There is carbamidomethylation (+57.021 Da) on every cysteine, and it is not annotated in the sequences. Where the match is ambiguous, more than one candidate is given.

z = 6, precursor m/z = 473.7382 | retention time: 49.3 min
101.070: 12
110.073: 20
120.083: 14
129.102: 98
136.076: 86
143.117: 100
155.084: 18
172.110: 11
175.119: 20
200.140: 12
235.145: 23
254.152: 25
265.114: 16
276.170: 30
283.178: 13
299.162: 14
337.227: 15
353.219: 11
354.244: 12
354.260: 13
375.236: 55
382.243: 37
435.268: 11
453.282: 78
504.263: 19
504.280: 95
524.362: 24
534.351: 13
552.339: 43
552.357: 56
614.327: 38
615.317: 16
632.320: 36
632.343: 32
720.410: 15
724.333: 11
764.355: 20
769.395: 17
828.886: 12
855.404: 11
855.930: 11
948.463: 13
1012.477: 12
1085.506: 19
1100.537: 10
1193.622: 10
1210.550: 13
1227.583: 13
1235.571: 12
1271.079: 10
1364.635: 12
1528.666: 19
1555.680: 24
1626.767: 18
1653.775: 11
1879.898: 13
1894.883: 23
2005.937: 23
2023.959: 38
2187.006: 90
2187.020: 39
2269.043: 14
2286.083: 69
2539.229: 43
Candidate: not identified
Neutral mass: 2836.386 Da

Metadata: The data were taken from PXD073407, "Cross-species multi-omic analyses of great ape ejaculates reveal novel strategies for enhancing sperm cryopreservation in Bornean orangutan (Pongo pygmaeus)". Species listed for the study: Pan troglodytes and Pongo pygmaeus. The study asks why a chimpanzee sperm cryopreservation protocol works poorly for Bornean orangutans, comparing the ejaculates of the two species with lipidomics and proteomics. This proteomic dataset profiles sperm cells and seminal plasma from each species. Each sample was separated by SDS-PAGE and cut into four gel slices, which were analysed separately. enzyme=trypsin. Data were collected on Orbitrap Fusion.